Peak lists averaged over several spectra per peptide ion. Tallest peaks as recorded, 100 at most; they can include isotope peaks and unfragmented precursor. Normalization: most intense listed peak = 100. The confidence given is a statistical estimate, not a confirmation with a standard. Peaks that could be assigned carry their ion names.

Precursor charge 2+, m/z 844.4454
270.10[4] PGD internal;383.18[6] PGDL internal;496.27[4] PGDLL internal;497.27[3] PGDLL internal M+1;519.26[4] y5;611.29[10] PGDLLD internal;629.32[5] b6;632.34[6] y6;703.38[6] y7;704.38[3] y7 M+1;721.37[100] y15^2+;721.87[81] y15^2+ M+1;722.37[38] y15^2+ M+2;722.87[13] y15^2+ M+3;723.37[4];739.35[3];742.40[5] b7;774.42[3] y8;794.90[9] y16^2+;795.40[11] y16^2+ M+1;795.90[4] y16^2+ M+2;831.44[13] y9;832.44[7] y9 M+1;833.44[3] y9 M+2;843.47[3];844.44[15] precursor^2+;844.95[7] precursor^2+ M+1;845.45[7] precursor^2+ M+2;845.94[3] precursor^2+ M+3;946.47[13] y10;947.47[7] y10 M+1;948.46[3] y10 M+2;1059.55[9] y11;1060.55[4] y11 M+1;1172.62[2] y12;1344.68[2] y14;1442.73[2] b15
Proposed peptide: VFPGDLLDGAALMAAAR
Confidence in the match: confident
PTMs: none | Elemental formula: C75H122N20O22S | Theoretical neutral mass: 1686.8763 Da | Explained intensity: 98% | Order taken from the database: G4-D5, M13-A15, A16-R17

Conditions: The origin of the sample is Zea mays. Note that fragmentation was by CID.